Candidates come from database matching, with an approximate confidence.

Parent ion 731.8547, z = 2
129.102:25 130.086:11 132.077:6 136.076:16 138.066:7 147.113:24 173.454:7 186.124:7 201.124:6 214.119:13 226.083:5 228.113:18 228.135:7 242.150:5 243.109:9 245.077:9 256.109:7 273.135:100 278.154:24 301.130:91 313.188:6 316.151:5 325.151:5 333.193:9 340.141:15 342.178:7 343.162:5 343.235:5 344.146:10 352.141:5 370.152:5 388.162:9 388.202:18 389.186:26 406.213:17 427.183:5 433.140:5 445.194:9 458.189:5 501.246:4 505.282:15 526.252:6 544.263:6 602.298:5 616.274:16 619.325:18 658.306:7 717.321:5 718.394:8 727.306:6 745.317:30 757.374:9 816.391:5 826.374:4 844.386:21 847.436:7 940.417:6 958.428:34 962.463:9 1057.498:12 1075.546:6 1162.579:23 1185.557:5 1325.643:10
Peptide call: HYSLDEVNVQMK
Estimated probability: 99%
Modified residues: none; Chemical formula: C63H99N17O21S; Calculated monoisotopic mass: 1461.6922 Da; Precursor error: +1.8 ppm; Bonds covered: 11 of 11; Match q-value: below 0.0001; Protein: YokE-like PH domain-containing protein (HMPREF0397_1572, D5RED7); Organism: Fusobacterium nucleatum; Measured neutral mass: 1461.695 Da; Order not shown by the fragments: none
Explained peaks:
129.102,y1-H2O
130.086,y1-NH3
136.076,immonium Y
147.113,y1
186.124,int. VN-CO
201.124,int. SL
214.119,int. VN
228.135,int. VQ
245.077,int. DE
273.135,a2
278.154,y2
301.130,b2
313.188,int. VNV
316.151,int. SLD
325.151,int. EVN-H2O
342.178,int. NVQ
343.162,int. EVN
344.146,int. DEV
370.152,b3-H2O
388.162,b3
388.202,y3-H2O
389.186,y3-NH3
406.213,y3
445.194,int. SLDE
458.189,int. DEVN
501.246,b4
505.282,y4
602.298,y5-NH3
616.274,b5
619.325,y5
717.321,a6
718.394,y6
727.306,b6-H2O
745.317,b6
816.391,a7
826.374,b7-H2O
844.386,b7
847.436,y7
940.417,b8-H2O
958.428,b8
962.463,y8
1057.498,b9
1075.546,y9
1162.579,y10
1185.557,b10
1325.643,y11

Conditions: The material is from Fusobacterium nucleatum subsp. nucleatum ATCC 23726. Recorded for this sample: strain: ATCC 23726; material: cells; genome: NZ_CP028109.1. Proteolysis: trypsin. Spectra were recorded on Orbitrap Fusion using HCD fragmentation.